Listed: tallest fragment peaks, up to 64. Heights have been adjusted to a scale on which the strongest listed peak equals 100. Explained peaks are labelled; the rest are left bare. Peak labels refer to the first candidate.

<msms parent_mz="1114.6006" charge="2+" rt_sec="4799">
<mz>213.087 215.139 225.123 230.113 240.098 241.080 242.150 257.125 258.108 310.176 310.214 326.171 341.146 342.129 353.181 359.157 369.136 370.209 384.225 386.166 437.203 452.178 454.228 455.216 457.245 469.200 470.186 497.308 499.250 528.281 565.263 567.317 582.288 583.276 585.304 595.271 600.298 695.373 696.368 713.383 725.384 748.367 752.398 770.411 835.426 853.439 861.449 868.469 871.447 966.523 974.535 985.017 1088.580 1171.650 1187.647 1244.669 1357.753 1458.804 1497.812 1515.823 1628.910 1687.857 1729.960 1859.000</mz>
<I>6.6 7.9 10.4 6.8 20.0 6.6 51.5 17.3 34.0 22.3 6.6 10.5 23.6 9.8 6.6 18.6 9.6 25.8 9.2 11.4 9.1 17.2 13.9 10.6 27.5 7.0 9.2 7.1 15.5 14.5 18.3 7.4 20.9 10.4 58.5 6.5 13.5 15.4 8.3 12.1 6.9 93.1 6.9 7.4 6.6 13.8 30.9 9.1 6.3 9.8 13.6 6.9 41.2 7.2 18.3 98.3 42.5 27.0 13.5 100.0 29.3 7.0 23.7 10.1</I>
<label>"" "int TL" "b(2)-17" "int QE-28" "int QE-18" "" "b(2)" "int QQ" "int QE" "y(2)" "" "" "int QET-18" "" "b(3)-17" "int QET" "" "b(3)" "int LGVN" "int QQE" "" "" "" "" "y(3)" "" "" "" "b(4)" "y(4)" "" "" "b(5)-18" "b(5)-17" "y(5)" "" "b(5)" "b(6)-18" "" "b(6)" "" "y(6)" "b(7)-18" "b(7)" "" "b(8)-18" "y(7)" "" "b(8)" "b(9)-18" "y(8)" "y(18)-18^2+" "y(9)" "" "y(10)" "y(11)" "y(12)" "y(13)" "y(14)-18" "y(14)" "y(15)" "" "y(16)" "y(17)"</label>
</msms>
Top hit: LQQETLGTLGVNLIYGAFYK (99%)
Theoretical neutral mass: 2227.1889 Da
Share of listed intensity explained: 84%
Cleavages seen: 17 of 19
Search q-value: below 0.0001
Measured neutral mass: 2227.187 Da

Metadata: The sample was sourced from Maribacter sp. MAR_2009_72. Experimental condition: strain: MAR_2009_72 (DSM 29384); material: cells; medium: HaHa_100V with 0.3 g/L casamino acids; treatment: galactose; dose: 2 g/L; time: harvest at OD600 0.25. The peptides come from proteins digested with trypsin. Precursors were fragmented using HCD; instrument: Q Exactive HF.